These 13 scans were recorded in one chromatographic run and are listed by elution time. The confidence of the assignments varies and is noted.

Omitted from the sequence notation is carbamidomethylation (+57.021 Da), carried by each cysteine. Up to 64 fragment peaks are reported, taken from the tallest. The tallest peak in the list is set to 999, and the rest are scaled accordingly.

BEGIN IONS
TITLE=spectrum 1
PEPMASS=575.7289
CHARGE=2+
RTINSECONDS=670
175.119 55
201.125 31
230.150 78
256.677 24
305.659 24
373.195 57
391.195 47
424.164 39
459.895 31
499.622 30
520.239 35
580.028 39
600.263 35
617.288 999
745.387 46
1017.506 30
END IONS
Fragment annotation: nothing assigned
Best match: no confident match

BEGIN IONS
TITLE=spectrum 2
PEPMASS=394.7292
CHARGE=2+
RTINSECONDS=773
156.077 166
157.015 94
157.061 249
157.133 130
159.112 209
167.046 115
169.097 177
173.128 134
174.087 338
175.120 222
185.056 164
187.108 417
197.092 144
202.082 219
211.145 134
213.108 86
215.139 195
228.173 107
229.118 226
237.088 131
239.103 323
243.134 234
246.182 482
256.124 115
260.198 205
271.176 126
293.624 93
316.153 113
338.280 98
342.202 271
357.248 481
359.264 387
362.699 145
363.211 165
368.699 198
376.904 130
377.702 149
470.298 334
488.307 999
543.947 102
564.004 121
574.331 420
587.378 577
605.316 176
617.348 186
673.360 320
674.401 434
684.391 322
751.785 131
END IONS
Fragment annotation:
246.182: y2 +VK
359.264: y3 +L
488.307: y4 +E
587.378: y5 +V
674.401: y6 +S
202.082: b2 +NS
228.173: y2-18
470.298: y4-18
185.056: b2-17
174.087: a2
342.202: VEL internal
Best match: NSVELVK
Chance of being right: 0.85
Intensity explained: 38%
Order not fixed by the main ion series: V6-K7

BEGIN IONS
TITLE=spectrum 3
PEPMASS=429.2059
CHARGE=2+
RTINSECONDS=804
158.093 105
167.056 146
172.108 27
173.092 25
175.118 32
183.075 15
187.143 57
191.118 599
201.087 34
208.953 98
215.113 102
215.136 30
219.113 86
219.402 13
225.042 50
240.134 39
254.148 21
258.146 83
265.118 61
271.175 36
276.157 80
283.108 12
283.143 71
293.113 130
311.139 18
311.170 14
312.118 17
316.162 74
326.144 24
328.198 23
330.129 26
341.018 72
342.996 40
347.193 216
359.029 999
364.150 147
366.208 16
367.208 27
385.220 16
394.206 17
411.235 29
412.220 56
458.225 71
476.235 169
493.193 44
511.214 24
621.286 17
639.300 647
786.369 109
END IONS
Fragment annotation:
276.157: y2 +EK
347.193: y3 +A
476.235: y4 +E
639.300: y5 +Y
786.369: y6 +F
219.113: b2 +AF
258.146: y2-18
458.225: y4-18
621.286: y5-18
191.118: a2
173.092: EA-28 internal
183.075: EA-18 internal
201.087: EA internal
265.118: YE-28 internal
283.143: FY-28 internal
293.113: YE internal
311.139: FY internal
312.118: EAE-18 internal
330.129: EAE internal
364.150: YEA internal
493.193: YEAE internal
Best match: AFYEAEK
Chance of being right: 0.90
Intensity explained: 55%
Order not fixed by the main ion series: E6-K7

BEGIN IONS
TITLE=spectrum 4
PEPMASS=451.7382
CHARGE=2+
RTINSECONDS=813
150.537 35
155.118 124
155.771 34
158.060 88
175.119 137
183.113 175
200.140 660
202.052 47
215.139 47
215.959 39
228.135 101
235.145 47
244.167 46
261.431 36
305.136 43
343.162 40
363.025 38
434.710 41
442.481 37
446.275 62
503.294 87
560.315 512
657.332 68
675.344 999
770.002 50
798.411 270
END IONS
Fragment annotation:
175.119: y1 +R
560.315: y5
675.344: y6 +D
228.135: b2 +VQ
343.162: b3 +D
657.332: y6-18
200.140: a2
Best match: VQDKAGER
Chance of being right: 0.40

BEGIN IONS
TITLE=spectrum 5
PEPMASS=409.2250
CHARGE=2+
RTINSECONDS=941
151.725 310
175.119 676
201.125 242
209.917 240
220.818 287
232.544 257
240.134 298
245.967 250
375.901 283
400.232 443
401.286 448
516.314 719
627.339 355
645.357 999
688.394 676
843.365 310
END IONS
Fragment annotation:
175.119: y1 +R
401.286: y3 +LL
516.314: y4 +D
645.357: y5 +E
627.339: y5-18
Best match: ATEDLLR
Chance of being right: 0.90
Other possibilities: ATEDILR, probability 0.05
Intensity explained: 47%
Order not fixed by the main ion series: A1-T2

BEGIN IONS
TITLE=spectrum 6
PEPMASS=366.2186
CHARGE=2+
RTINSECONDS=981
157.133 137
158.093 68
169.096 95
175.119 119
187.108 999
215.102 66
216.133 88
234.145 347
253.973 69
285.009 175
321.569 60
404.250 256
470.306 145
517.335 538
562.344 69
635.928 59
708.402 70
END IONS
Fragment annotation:
234.145: y2 +SK
404.250: y4 +GI
517.335: y5 +I
215.102: b2 +DV
216.133: y2-18
187.108: a2
Best match: DVIGISK
Chance of being right: 0.60

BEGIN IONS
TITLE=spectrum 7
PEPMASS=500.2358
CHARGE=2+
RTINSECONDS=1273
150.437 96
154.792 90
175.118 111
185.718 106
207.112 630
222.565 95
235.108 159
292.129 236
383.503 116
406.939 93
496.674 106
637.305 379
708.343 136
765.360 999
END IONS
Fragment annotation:
175.118: y1 +R
708.343: y5
765.360: y6 +G
235.108: b2 +SF
292.129: b3 +G
207.112: a2
Best match: SFGDFDRR
Chance of being right: 0.40

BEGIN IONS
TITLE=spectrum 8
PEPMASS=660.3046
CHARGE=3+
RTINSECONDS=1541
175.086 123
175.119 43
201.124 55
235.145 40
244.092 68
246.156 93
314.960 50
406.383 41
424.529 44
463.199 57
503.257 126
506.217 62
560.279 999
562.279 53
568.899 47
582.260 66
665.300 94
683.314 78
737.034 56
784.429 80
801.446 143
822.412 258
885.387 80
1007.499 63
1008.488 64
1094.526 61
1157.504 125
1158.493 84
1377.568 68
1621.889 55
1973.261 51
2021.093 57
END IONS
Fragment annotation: nothing assigned
Best match: none found

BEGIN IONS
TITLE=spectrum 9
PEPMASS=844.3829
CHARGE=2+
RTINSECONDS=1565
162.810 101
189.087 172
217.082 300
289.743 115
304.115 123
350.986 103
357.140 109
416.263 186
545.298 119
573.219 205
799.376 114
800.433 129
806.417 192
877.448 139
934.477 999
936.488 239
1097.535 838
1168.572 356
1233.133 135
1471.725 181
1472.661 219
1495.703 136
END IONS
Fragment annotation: nothing assigned
Best match: none found

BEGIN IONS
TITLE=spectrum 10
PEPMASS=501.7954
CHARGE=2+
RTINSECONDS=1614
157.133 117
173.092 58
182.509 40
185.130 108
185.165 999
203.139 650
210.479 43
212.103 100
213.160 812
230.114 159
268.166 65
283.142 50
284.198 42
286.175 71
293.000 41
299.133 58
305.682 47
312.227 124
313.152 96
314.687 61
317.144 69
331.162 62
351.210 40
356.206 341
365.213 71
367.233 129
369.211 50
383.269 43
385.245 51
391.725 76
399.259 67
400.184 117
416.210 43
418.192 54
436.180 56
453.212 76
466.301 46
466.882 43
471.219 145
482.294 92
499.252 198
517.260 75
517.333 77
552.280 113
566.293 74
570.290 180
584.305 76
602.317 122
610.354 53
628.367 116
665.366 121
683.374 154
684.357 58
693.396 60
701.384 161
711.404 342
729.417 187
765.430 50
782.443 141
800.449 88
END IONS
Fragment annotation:
203.139: y2 +LA
213.160: b2 +LV
312.227: b3 +V
399.259: b4 +S
628.367: b6 +TQ
729.417: b7 +T
800.449: b8 +A
185.130: y2-18
482.294: b5-18
610.354: b6-18
711.404: b7-18
782.443: b8-18
185.165: a2
173.092: TA internal
212.103: TQ-18 internal
230.114: TQ internal
268.166: VVS-18 internal
286.175: VVS internal
299.133: STQ-18 internal
313.152: TQT-18 internal
317.144: STQ internal
331.162: TQT internal
418.192: STQT internal
Best match: LVVSTQTALA
Chance of being right: 0.85
Intensity explained: 58%
From protein: Albumin (ALB, P02769)
Protein positions: 598-607
Order not fixed by the main ion series: L1-V2, T5-Q6, L9-A10

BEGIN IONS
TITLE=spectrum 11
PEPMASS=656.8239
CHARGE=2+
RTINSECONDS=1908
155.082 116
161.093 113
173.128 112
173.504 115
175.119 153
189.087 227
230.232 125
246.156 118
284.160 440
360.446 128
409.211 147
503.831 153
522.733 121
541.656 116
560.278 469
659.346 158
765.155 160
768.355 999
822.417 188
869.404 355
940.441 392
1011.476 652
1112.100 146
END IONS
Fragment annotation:
409.211: y3 +FDK
768.355: y6 +PFD
869.404: y7 +T
940.441: y8 +A
1011.476: y9 +A
189.087: b2 +TS
284.160: b3-18
161.093: a2
Best match: TSIAATPFDFDK
Chance of being right: 0.99
Intensity explained: 58%
Order not fixed by the main ion series: T1-S2, P7-D9, F10-K12

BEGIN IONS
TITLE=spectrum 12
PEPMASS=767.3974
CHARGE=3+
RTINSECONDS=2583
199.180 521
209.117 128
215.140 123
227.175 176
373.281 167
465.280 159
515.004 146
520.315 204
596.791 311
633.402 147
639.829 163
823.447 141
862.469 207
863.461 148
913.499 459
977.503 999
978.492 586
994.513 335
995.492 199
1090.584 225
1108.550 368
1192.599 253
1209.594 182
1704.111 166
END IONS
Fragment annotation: nothing assigned
Best match: unknown

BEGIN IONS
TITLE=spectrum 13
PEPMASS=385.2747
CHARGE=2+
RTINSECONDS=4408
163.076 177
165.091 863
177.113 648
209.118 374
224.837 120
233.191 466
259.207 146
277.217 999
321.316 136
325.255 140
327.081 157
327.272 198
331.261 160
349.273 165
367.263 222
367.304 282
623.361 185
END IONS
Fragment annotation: nothing assigned
Best match: no reliable match

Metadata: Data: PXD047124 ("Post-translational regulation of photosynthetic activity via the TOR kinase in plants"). Organism: Nicotiana benthamiana. Recorded for this sample: material: leaf; treatment: biotin labelling; extract: streptavidin enrichment of biotinylated proteins. The peptides come from proteins digested with trypsin. Instrument used: Q Exactive. Fragmentation used: HCD.